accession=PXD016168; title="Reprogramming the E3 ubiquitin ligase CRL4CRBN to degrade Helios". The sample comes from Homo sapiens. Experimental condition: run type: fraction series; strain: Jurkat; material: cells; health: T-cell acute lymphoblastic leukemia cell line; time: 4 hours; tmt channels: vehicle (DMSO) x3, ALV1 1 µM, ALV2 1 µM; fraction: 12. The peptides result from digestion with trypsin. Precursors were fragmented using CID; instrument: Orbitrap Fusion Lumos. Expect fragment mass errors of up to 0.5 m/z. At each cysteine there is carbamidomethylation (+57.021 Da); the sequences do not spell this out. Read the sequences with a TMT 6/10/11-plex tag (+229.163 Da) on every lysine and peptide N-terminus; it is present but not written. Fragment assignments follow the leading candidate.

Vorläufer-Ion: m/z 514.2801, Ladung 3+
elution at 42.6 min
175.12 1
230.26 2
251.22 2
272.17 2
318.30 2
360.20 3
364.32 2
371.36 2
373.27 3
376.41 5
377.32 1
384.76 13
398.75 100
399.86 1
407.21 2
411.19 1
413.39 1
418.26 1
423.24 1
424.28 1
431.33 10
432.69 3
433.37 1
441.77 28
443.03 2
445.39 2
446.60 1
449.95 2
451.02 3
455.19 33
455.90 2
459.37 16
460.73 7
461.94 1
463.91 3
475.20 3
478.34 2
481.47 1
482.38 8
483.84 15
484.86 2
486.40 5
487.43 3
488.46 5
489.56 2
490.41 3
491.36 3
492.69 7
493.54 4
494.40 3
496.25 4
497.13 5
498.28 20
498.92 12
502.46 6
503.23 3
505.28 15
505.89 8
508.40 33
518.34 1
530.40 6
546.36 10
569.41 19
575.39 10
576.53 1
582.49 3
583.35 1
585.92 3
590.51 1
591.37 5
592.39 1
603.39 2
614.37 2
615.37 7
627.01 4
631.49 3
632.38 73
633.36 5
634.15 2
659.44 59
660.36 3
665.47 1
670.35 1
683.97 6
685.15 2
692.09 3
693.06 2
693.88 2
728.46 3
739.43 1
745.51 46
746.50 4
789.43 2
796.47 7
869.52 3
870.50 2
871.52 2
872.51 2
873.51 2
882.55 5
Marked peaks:
m/z 360.20: y3
m/z 488.46: y4
m/z 575.39: y5
m/z 632.38: y6
m/z 745.51: y7
m/z 373.27: y7^2+
m/z 882.55: y8
m/z 441.77: y8^2+
m/z 498.28: y9^2+
m/z 546.36: b3
m/z 659.44: b4
m/z 796.47: b5
m/z 398.75: b5^2+
m/z 455.19: b6^2+
m/z 483.84: b7^2+
m/z 627.01: b10^2+
m/z 683.97: b11^2+
m/z 272.17: y2-NH3
m/z 508.40: p-H2O^3+
m/z 489.56: y4 13C
m/z 576.53: y5 13C
m/z 633.36: y6 13C
m/z 660.36: b4 13C
m/z 746.50: y7 13C
Best hit: MNALHLGSQANR (firm)
PTMs: only the fixed ones; Formula: C61[13C]4H110N21[15N]O19S; Mass error: +2.7 ppm; Matched intensity: 64%; Bonds covered: 9 of 11; Stretches of unproven order: M1-A3